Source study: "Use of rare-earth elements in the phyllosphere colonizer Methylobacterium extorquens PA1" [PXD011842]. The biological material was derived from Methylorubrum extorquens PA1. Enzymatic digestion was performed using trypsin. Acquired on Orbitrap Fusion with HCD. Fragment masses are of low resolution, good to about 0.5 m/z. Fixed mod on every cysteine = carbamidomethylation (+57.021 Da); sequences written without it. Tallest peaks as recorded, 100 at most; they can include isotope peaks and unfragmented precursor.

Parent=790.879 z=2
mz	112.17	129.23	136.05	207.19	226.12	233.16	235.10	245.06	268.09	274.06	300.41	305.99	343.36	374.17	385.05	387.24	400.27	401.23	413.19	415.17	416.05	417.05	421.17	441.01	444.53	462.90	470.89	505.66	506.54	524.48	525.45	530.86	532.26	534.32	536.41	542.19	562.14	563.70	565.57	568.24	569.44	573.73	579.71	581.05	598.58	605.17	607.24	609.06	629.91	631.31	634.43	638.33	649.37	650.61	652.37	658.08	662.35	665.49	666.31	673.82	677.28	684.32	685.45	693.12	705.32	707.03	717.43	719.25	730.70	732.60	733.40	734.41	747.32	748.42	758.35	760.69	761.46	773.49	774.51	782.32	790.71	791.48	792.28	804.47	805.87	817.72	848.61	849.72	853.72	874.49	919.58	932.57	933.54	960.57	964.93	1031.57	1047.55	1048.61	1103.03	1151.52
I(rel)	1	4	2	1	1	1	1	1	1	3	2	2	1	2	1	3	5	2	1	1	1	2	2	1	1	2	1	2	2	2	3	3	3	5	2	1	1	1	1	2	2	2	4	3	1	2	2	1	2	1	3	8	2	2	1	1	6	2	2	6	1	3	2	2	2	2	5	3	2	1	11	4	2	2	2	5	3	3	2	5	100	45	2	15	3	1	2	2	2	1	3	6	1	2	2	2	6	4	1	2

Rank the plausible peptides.
#1 FSADLDKAAGACAAGR | 0.99

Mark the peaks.
374.17 y4
662.35 y7
733.40 y8
804.47 y9
932.57 y10
1047.55 y11
581.05 y12^2+
638.33 y13^2+
673.82 y14^2+
717.43 y15^2+
235.10 b2
421.17 b4
649.37 b6
919.58 b9
631.31 b6-H2O
207.19 a2
734.41 y8 iso1
933.54 y10 iso1
1048.61 y11 iso1

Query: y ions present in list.
y4, y7, y8, y9, y10, y11, y12, y13, y14 and y15.

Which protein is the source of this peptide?
Lipoprotein (KEC54_15060, A0AAX3W8Y5), residues 75 to 90; it is shared, with other genes numbering 1.

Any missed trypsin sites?
1, after K7.